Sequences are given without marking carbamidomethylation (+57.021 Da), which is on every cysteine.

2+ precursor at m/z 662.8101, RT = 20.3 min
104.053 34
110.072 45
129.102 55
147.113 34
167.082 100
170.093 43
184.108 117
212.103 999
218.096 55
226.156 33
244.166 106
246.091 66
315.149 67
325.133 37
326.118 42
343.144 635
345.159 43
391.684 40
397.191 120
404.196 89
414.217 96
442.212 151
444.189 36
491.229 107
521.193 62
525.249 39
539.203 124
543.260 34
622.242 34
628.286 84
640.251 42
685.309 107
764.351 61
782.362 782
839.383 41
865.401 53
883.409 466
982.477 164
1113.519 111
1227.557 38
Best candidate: PNMVTPGHSCPK - 99%
Modifications: only the fixed ones | Formula: C55H89N17O17S2 | Intensity explained: 91% | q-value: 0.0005 | From protein: Fructose-bisphosphate aldolase B (aldob, P53447) | Protein positions: 231-242 | Observed mass: 1323.606 Da | Order not fixed by the main ion series: none
Peaks accounted for: 104.053 [M immonium] | 110.072 [H immonium] | 129.102 [y1-H2O] | 147.113 [y1] | 184.108 [a2] | 212.103 [b2] | 218.096 [int. NM-CO] | 226.156 [y2-H2O] | 244.166 [y2] | 246.091 [int. NM] | 315.149 [a3] | 325.133 [b3-H2O] | 326.118 [b3-NH3] | 343.144 [b3] | 345.159 [int. NMV] | 391.684 [y7²⁺] | 404.196 [y3] | 414.217 [a4] | 442.212 [b4] | 491.229 [y4] | 525.249 [b5-H2O] | 539.203 [int. PGHSC] | 543.260 [b5] | 628.286 [y5] | 685.309 [y6] | 764.351 [y7-H2O] | 782.362 [y7] | 865.401 [y8-H2O] | 883.409 [y8] | 982.477 [y9] | 1113.519 [y10] | 1227.557 [y11]

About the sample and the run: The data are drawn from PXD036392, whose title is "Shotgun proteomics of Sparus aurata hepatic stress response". Species of origin: Sparus aurata. The peptides come from proteins digested with trypsin. Analysis was carried out on Q Exactive.